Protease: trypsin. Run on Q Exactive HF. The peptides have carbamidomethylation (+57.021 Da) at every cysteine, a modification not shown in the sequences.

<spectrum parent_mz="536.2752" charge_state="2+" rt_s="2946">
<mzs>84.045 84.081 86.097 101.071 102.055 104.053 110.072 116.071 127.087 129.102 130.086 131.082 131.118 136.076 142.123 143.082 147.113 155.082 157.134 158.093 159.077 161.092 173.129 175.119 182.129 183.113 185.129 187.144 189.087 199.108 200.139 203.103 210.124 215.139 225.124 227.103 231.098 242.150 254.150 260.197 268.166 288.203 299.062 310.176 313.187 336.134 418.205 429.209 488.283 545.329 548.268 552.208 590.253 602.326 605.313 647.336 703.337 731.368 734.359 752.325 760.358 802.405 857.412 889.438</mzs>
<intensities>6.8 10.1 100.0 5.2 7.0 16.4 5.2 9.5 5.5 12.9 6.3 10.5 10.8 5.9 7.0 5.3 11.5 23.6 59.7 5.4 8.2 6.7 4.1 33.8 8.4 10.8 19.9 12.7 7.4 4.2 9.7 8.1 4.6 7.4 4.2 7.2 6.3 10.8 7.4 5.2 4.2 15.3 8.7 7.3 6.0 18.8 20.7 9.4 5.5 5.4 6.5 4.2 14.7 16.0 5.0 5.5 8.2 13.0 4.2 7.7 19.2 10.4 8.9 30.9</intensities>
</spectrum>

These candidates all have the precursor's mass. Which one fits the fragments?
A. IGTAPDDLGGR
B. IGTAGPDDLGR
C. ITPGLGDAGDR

Which one? C, ITPGLGDAGDR. The number of matched b and y ions is 1 for A, 1 for B and 8 for C.

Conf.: 0.99
Peak identities: 86.097 imm L/I, 158.093 y1-NH3, 175.119 y1, 187.144 a2, 215.139 b2, 268.166 int. PGL, 418.205 y4, 429.209 y9++, 590.253 y6, 703.337 y7, 760.358 y8, 857.412 y9